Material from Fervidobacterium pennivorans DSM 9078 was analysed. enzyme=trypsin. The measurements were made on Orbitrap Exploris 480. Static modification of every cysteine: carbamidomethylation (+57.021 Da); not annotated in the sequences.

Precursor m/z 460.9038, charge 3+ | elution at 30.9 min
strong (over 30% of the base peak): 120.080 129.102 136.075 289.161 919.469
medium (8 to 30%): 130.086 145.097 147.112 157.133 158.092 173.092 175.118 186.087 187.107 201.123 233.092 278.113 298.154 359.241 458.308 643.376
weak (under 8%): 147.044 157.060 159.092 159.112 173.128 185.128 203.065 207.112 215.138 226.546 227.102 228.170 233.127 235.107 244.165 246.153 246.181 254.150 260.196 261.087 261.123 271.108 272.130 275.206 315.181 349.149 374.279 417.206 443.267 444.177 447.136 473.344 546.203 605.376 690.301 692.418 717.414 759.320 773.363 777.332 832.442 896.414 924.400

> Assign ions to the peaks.
* 147.112 = y1 +K
* 246.181 = y2 +V
* 374.279 = y3 +K
* 473.344 = y4 +V
* 717.414 = y6 +DE
* 832.442 = y7 +D
* 919.469 = y8 +S
* 278.113 = b2 +YN
* 349.149 = b3 +A
* 129.102 = y1-H2O
* 130.086 = y1-NH3
* 228.170 = y2-H2O
* 261.087 = b2-NH3
* 447.136 = SDDE internal
* 136.075 = immonium Y

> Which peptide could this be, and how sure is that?
YNAISDDEVKVK
Confidence: 0.99